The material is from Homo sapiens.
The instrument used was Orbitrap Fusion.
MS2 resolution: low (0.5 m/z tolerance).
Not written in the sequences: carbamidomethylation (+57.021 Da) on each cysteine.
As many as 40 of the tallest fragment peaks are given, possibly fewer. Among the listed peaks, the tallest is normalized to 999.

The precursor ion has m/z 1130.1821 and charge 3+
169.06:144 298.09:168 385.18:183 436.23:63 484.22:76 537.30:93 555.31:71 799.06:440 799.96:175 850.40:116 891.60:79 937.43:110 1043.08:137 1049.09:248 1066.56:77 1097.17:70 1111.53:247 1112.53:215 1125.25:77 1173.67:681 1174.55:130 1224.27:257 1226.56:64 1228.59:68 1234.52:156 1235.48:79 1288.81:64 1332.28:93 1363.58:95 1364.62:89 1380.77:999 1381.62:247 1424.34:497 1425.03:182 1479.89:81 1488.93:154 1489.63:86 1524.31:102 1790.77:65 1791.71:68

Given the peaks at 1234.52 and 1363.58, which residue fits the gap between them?
Gap 129.06: glutamate (E), residue mass 129.04.

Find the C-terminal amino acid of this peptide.
R (arginine).

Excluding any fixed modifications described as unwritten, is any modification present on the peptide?
Yes, modified as follows: a heavy SILAC label on R14 and a heavy SILAC label on R34.

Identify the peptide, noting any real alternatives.
DEPAESPSETPGPR(+10)PAGPAGDEPAESPSETPGPR(+10)
Est. probability: 99%

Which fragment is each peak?
1380.77 [y28(2+)] | 1173.67 [y24(2+)] | 1424.34 [y29(2+)] | 1224.27 [y25(2+)] | 1049.09 [y32(3+)] | 385.18 [a4] | 1234.52 [y12] | 1488.93 [y30(2+)] | 1043.08 [y32-H2O(3+) or y32-NH3(3+)] | 850.40 [y8] | 937.43 [y9] | 1524.31 [y31(2+)] | 1363.58 [y13] | 1332.28 [y27(2+)] | 537.30 [y5] | 1364.62 [y13 M+1] | 1479.89 [y30-H2O(2+)] | 1235.48 [y12 M+1] | 1066.56 [y10] | 1125.25 [y23(2+)] | 1226.56 [b25(2+)] | 1288.81 [y26(2+)] | 436.23 [y4]

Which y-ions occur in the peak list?
y4, y5, y8, y9, y10, y12, y13, y23, y24, y25, y26, y27, y28, y29, y30, y31 and y32.

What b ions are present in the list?
b25.

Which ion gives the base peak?
m/z: 1380.77 | Ion: y28(2+) | Description: the last 28 residues (PSETPGPRPAGPAGDEPAESPSETPGPR), charge 2+